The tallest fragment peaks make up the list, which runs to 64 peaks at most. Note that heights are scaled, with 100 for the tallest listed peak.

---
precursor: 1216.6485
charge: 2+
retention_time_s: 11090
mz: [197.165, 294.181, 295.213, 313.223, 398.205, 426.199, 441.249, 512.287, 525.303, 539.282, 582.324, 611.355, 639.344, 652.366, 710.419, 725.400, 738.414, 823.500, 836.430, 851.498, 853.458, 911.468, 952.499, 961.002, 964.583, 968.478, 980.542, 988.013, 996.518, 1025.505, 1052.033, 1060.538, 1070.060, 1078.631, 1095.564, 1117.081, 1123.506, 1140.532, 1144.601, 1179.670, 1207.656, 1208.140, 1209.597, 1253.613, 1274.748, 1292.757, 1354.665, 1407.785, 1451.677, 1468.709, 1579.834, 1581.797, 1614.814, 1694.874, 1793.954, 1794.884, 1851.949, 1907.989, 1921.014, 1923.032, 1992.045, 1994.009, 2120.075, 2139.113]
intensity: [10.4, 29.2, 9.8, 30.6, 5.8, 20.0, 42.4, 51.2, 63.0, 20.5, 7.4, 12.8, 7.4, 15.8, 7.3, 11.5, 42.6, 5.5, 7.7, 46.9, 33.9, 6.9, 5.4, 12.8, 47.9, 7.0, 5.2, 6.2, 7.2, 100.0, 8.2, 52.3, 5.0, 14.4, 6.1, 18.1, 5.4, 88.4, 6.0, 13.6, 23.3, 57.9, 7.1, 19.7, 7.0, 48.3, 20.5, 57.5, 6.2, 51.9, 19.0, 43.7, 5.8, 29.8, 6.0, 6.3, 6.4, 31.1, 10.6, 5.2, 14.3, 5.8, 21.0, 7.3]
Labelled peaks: 294.181 is y2; 441.249 is y3; 512.287 is y4; 611.355 is y5; 725.400 is y6; 853.458 is y7; 968.478 is y8; 1025.505 is y9; 1140.532 is y10; 1253.613 is y11; 1354.665 is y12; 1468.709 is y13; 1581.797 is y14; 1694.874 is y15; 1793.954 is y16; 1907.989 is y18; 2120.075 is y20; 1060.538 is y20^2; 1117.081 is y21^2; 313.223 is b3; 525.303 is b5; 582.324 is b6; 639.344 is b7; 738.414 is b8; 851.498 is b9; 964.583 is b10; 1078.631 is b11; 1179.670 is b12; 1292.757 is b13; 1407.785 is b14; 1579.834 is b16; 911.468 is b18^2; 1921.014 is b19; 961.002 is b19^2; 1992.045 is b20; 996.518 is b20^2; 2139.113 is b21; 1070.060 is b21^2; 836.430 is y7-NH3; 1123.506 is y10-NH3; 1451.677 is y13-NH3; 1052.033 is y20-NH3^2; 295.213 is b3-H2O; 1274.748 is b13-H2O; 952.499 is b19-NH3^2; 988.013 is b20-NH3^2; 710.419 is a8; 823.500 is a9; 1208.140 is parent-NH3^2; 426.199 is internal PDGGV; 539.282 is internal PDGGVI
Peptide matches:
  KALPDGGVIINTLN[Deamidated]GDQNVAFFK (confidence 99%)
PTMs: deamidation on N14; Chemical formula: C110H174N28O34; Mass error: +3.2 ppm; Matched intensity: 92%; Bonds covered: 19 of 22; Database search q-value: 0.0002; Measured neutral mass: 2431.282 Da; Residues the ladder does not order: K1-A2, P4-D5, F22-K23

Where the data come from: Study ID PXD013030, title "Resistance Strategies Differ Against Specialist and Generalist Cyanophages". Conditions of this sample: organism: Synechococcus; treatment: cyanophage infection. The protease here was trypsin. Fragmentation: HCD; instrument: Q Exactive.